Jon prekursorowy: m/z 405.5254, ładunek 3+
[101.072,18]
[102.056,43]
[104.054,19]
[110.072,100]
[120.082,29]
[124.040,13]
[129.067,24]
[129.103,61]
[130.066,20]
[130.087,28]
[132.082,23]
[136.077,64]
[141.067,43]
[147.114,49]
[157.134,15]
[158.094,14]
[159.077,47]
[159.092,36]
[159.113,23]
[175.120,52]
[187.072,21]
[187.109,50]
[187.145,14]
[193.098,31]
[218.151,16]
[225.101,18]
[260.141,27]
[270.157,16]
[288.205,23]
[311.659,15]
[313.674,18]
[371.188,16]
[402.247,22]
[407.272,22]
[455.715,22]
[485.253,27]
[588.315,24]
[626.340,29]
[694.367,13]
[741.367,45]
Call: GETWDSHQVR
Estimated confidence: 99%
Modifications: none | Chemical formula: C51H75N17O18 | Monoisotopic mass: 1213.5476 Da | Mass error: +5.6 ppm | Intensity explained: 42% | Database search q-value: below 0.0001 | Protein's organism: Candida albicans | Observed mass: 1213.554 Da
Fragment matches:
[101.072,18] (imm Q)
[102.056,43] (imm E)
[104.054,19] (?)
[110.072,100] (imm H)
[120.082,29] (?)
[124.040,13] (?)
[129.067,24] (?)
[129.103,61] (?)
[130.066,20] (?)
[130.087,28] (?)
[132.082,23] (?)
[136.077,64] (?)
[141.067,43] (?)
[147.114,49] (?)
[157.134,15] (?)
[158.094,14] (y1-NH3)
[159.077,47] (a2)
[159.092,36] (imm W)
[159.113,23] (?)
[175.120,52] (y1)
[187.072,21] (b2)
[187.109,50] (?)
[187.145,14] (?)
[193.098,31] (?)
[218.151,16] (?)
[225.101,18] (?)
[260.141,27] (?)
[270.157,16] (y4²⁺)
[288.205,23] (?)
[311.659,15] (?)
[313.674,18] (y5²⁺)
[371.188,16] (y6²⁺)
[402.247,22] (y3)
[407.272,22] (?)
[455.715,22] (y7-NH3²⁺)
[485.253,27] (?)
[588.315,24] (?)
[626.340,29] (y5)
[694.367,13] (?)
[741.367,45] (y6)

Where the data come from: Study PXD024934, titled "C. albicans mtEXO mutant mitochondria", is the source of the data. Sample organism: Candida albicans. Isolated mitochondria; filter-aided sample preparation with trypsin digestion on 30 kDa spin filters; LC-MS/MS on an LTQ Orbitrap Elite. Proteins were digested with trypsin. Mass spectrometer: LTQ Orbitrap Elite. Fragmentation method: HCD.